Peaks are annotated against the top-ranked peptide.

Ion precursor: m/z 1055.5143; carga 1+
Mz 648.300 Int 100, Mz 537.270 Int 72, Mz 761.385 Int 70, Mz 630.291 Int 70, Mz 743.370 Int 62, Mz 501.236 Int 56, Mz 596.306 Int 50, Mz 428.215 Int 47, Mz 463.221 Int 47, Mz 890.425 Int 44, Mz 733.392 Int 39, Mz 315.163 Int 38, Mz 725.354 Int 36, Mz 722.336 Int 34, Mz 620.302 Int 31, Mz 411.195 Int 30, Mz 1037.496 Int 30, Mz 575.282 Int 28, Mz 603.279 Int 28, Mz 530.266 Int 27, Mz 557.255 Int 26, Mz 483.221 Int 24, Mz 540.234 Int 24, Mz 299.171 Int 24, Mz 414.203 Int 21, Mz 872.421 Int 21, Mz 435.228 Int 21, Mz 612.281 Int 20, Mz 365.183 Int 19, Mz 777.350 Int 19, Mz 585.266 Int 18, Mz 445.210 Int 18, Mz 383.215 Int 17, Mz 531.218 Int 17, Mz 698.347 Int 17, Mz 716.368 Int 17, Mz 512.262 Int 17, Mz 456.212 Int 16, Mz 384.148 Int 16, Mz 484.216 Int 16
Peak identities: 722.336 y6 | 463.221 b4 | 648.300 b6 +GQ | 761.385 b7 +L | 890.425 b8 +E | 575.282 y5-H2O | 445.210 b4-H2O | 630.291 b6-H2O | 743.370 b7-H2O | 872.421 b8-H2O | 435.228 a4 | 620.302 a6 | 733.392 a7 | 1037.496 prec-H2O | 299.171 int. GQL | 414.203 int. VEGQ | 428.215 int. EGQL
ID: FSVEGQLEF (prob. 99%)
Mods: none
Error: +9.4 ppm
Intensity explained: 53%
Bond coverage: 5 of 8
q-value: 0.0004
Neutral mass: 1054.507 Da
Stretches of unproven order: F1-V3, G5-Q6

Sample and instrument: Sample from Homo sapiens. The study asks how interferon-alpha changes the HLA class I peptide repertoire presented by pancreatic beta cells, relevant to type 1 diabetes. This dataset holds the validation arm: HLA-I-bound peptides eluted from untreated primary human islet preparations from two non-diabetic donors, each injected twice. Proteolytic digestion was not part of the sample preparation. Instrument: timsTOF SCP.